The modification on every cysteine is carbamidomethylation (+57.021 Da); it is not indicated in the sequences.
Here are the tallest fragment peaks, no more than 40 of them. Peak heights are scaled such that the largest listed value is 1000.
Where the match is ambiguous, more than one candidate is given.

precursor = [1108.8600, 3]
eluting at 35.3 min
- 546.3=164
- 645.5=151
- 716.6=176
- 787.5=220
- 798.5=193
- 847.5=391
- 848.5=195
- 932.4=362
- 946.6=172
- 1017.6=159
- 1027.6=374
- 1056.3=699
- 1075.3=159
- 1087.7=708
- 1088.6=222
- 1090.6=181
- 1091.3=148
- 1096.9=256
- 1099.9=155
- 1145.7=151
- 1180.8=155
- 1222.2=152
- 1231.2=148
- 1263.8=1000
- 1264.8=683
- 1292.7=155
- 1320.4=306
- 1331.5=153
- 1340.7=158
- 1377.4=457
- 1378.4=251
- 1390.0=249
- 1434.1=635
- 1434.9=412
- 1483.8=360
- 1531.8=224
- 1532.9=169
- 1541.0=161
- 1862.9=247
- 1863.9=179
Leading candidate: M[Oxidation]PNVINIPHLGASTPESEEN[Deamidated]CAVMAVEELR
ID confidence: 98%
Calculated monoisotopic mass: 3323.5472 Da | Explained intensity: 41% | Stretches of unproven order: M1-P2, I5-N6, P8-L10, G11-T14, P15-E19, N20-C21, E27-R30
Explained peaks: 546.3 [y4] | 645.5 [y5] | 716.6 [y6] | 798.5 [b7] | 847.5 [y7] | 848.5 [y7 isotope] | 932.4 [y16++] | 946.6 [y8] | 1017.6 [y9] | 1027.6 [y28+++] | 1090.6 [y20++] | 1145.7 [b10] | 1292.7 [y11] | 1320.4 [y24++] | 1340.7 [b25++] | 1390.0 [b26++] | 1434.1 [y26++] | 1483.8 [y27++] | 1541.0 [y28++]

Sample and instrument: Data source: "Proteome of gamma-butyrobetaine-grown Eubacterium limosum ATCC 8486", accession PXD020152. The sample originates from Eubacterium limosum. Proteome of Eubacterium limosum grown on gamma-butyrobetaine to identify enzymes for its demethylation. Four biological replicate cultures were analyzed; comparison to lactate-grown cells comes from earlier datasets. Peptides were produced with trypsin as the protease. The measurements were made on Orbitrap Fusion. Fragment m/z values are accurate only to about 0.5.